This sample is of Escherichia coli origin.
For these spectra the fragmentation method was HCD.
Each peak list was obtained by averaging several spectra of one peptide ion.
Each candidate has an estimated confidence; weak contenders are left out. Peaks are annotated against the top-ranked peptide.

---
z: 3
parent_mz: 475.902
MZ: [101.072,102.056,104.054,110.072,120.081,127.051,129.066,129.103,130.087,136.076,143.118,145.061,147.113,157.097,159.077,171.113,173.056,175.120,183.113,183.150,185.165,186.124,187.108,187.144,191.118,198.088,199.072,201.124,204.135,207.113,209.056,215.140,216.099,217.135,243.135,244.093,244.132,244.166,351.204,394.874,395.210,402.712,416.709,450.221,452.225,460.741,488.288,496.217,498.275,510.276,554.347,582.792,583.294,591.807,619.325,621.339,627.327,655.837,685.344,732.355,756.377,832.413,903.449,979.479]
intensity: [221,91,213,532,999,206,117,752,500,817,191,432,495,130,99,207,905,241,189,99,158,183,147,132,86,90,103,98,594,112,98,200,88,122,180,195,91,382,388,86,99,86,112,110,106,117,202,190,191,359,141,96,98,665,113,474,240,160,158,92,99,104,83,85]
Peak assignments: y1 147.11; y2 204.14; y3 351.20; y4 498.28; y7^2+ 460.74; y8^2+ 510.28; y9^2+ 591.81; y9^3+ 394.87; y10^2+ 627.33; y11^2+ 655.84; b2 173.06; b3 244.09; y1-H2O 129.10; y1-NH3 130.09; y2-H2O 186.12; y2-NH3 187.11; y7-NH3 903.45; y7-NH3^2+ 452.23; y9-NH3^2+ 583.29; a2 145.06; a3 216.10; int GA-CO 101.07; int GA 129.07; imm E 102.06; imm H 110.07; imm F 120.08; imm Y 136.08; y9^3+ isotope 395.21
Top hit: DGAYVREHFFGK
Confidence: 99%
PTMs: none
Calculated monoisotopic mass: 1424.6837 Da
From protein: Pyruvate dehydrogenase E1 component (aceE, P0AFG8)